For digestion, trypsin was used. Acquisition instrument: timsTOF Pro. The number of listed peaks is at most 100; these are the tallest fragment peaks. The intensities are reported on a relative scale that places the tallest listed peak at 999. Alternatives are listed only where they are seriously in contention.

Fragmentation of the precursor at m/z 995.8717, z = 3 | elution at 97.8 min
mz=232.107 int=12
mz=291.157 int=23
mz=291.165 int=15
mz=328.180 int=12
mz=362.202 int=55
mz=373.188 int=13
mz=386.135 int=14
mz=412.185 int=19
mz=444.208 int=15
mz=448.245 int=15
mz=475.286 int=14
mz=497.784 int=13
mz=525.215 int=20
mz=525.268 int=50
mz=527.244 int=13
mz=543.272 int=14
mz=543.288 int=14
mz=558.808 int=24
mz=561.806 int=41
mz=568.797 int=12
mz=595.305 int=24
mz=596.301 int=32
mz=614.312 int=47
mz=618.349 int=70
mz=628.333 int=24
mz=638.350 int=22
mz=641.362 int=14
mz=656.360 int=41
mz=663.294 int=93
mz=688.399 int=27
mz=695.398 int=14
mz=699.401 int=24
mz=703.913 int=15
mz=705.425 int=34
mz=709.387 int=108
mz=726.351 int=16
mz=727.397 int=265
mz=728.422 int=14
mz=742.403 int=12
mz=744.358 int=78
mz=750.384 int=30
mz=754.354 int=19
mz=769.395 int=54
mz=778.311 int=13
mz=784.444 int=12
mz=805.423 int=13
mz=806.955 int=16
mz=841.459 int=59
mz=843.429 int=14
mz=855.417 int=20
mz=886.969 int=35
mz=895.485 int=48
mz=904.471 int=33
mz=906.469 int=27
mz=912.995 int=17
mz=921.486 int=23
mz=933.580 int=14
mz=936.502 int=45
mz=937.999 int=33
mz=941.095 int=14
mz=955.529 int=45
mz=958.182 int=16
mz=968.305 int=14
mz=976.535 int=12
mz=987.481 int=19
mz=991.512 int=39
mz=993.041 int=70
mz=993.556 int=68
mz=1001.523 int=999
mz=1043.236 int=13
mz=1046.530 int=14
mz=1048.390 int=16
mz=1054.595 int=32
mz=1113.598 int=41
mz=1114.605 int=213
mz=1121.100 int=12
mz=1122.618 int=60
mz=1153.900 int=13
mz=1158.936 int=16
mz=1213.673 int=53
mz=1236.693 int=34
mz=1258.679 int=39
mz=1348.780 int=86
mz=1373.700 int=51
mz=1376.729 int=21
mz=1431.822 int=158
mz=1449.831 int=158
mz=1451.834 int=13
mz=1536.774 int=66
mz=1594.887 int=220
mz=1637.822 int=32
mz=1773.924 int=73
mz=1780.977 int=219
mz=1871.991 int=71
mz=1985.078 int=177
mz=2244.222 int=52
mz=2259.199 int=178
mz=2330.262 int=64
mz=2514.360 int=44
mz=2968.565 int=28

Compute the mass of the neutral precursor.
2984.593 Da, found by subtracting 1.00728 from the m/z and multiplying the difference by 3.

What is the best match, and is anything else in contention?
LSVGADLAPAVQILTYC(cam)VLPSENVIAGSK
How sure: 0.99

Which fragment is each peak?
291.165: y3
362.202: y4
373.188: internal C(cam)VL
475.286: y5
525.268: b6-H2O
527.244: internal PSENV
543.272: b6
638.350: b7-H2O
656.360: b7
688.399: y7
699.401: a8
709.387: b8-H2O
727.397: b8
895.485: b10
904.471: y9
976.535: b11-H2O
1001.523: y10
1114.605: y11
1121.100: y21-H2O++
1122.618: b12
1213.673: y12
1348.780: b14
1373.700: y13
1431.822: b15-H2O
1449.831: b15
1536.774: y14
1594.887: b16-H2O
1637.822: y15
1871.991: b18
1985.078: b19
2259.199: y21
2330.262: y22

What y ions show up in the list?
y3, y4, y5, y7, y9, y10, y11, y12, y13, y14, y15, y21 and y22.

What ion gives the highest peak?
The peak at m/z 1001.523 is the ion y10, which here means the last 10 residues (PSENVIAGSK), charge 1+.

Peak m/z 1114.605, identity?
The peak at m/z 1114.605 is y11: the last 11 residues (LPSENVIAGSK), charge 1+.

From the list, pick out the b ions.
b6, b7, b8, b10, b12, b14, b15, b18 and b19.